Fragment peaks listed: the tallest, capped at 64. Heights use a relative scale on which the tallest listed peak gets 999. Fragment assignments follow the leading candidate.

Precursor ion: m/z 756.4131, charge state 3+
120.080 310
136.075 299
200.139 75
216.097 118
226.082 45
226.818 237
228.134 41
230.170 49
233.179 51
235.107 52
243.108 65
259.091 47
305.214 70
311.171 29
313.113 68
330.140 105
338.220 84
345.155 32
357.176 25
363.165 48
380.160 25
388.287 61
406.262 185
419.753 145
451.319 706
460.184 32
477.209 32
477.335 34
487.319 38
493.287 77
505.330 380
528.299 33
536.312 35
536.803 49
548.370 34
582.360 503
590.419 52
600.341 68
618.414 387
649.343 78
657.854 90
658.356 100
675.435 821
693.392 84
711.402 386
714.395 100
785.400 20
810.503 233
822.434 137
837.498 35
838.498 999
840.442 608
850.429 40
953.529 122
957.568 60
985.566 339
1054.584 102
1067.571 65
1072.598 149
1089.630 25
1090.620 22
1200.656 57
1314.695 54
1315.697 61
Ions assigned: 120.080 = F immonium, 136.075 = Y immonium, 200.139 = internal NI-28, 216.097 = internal SQ, 228.134 = internal NI, 235.107 = internal FS, 243.108 = internal QN, 259.091 = internal EE, 305.214 = intact tag, 330.140 = internal SQN, 345.155 = internal FSQ-18, 357.176 = internal NIE, 363.165 = internal FSQ, 406.262 = b1, 451.319 = y1, 477.209 = internal FSQN, 477.335 = a2, 487.319 = b2-18, 505.330 = b2, 582.360 = y2, 590.419 = a3, 618.414 = b3, 675.435 = b4, 693.392 = y3-18, 711.402 = y3, 810.503 = a5, 822.434 = y4-18, 838.498 = b5, 840.442 = y4, 953.529 = y5, 957.568 = a6, 985.566 = b6, 1054.584 = b7-18, 1067.571 = y6, 1072.598 = b7, 1200.656 = b8, 1314.695 = b9, 1315.697 = b9 13C
Assignment: (tmtpro)-TVIGYFSQNIEEMK(tmtpro), probability 99%
Elemental formula: C90[13C]14H165N19[15N]4O30S
Precursor error: +0.4 ppm
Share of listed intensity explained: 83%
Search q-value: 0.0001
Protein match: ABC transporter, ATP-binding protein (Bd1414, Q6MN48)
Species: Bdellovibrio bacteriovorus
Neutral mass: 2266.217 Da
Stretches of unproven order: none

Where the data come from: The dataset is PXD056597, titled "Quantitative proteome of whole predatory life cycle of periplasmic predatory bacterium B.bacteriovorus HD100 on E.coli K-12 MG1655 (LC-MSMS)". The sample was sourced from Bdellovibrio bacteriovorus HD100. The sample: strain: HD100 and K-12 MG1655; material: cell pellet; genotype: wild type; medium: Ca/HEPES buffer. The peptides result from digestion with trypsin. These spectra were measured on Orbitrap Fusion Lumos.